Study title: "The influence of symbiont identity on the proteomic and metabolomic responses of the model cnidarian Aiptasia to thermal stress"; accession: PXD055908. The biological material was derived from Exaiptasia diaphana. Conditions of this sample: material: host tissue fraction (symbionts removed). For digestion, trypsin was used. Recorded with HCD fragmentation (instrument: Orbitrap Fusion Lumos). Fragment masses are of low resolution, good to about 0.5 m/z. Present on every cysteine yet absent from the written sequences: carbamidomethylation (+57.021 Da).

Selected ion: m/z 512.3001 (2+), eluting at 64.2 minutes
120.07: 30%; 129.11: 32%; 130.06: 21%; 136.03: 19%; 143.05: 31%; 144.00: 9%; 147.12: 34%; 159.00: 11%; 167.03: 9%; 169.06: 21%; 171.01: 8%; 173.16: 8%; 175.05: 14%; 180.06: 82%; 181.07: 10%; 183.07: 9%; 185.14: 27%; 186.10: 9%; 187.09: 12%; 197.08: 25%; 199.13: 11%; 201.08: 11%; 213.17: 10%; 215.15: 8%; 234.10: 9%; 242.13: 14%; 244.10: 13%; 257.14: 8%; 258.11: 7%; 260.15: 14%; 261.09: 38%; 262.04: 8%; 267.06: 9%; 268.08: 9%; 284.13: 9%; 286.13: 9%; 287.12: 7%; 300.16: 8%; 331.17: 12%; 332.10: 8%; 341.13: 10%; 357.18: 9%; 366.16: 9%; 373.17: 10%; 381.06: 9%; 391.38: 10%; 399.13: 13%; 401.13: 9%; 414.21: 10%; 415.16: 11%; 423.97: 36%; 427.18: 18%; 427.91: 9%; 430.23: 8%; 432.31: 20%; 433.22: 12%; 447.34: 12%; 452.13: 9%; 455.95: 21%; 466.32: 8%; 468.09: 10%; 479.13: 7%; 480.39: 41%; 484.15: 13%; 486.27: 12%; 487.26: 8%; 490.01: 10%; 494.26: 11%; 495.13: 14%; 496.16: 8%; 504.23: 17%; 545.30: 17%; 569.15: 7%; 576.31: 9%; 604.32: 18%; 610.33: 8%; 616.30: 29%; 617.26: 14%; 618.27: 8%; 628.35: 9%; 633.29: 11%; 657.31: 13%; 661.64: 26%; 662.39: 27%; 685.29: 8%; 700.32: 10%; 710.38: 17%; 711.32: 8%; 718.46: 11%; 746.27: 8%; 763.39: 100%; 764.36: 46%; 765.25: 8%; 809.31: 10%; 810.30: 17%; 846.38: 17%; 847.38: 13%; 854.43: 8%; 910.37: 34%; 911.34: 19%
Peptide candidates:
- IM[+15.9949]FALTAIK, 99%
Mods: oxidation on M2
Chemical formula: C48H82N10O12S
Theoretical neutral mass: 1022.5834 Da
Error: +2.2 ppm
Explained intensity: 26%
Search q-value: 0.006
Source protein: Small ribosomal subunit protein uS13 (A0A913XA48)
Location: 26-34
Species: Exaiptasia diaphana
Order not shown by the fragments: none
Fragment annotation:
mz,ion
120.07,immonium F
129.11,y1-H2O
147.12,y1
242.13,y2-H2O
260.15,y2
261.09,b2
331.17,y3
432.31,y4
479.13,b4
545.30,y5
616.30,y6
617.26,y6 isotope
763.39,y7
910.37,y8
911.34,y8 isotope